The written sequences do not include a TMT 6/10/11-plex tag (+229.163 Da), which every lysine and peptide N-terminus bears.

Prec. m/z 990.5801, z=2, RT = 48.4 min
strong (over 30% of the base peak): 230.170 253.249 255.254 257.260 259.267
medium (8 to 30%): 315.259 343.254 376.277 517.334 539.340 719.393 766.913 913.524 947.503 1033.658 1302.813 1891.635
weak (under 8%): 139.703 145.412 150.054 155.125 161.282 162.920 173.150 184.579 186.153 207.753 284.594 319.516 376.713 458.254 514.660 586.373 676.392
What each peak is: [(376.277, "y1 +K"), (539.340, "y2 +Y"), (676.392, "y3 +H"), (1033.658, "y4 +K"), (343.254, "b1 +L"), (719.393, "b5"), (947.503, "b7 +ID"), (315.259, "a1"), (230.170, "intact tag")]
Proposed sequence: LFGGDIDKHYK
ID confidence: highly likely, 95%
Mods: only the fixed ones
Molecular formula: C84[13C]12H149N18[15N]3O23
Calculated monoisotopic mass: 1979.1449 Da
Mass error: +0.4 ppm
Bond coverage: 6 of 10
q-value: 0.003
Residues the ladder does not order: F2-D5, I6-D7

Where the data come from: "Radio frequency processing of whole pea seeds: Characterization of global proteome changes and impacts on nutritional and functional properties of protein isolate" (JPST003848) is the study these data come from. Taxonomy: Lathyrus oleraceus subsp. oleraceus. Sample details: material: seed protein isolate. Digestion was done with trypsin. The spectra were recorded on Q Exactive.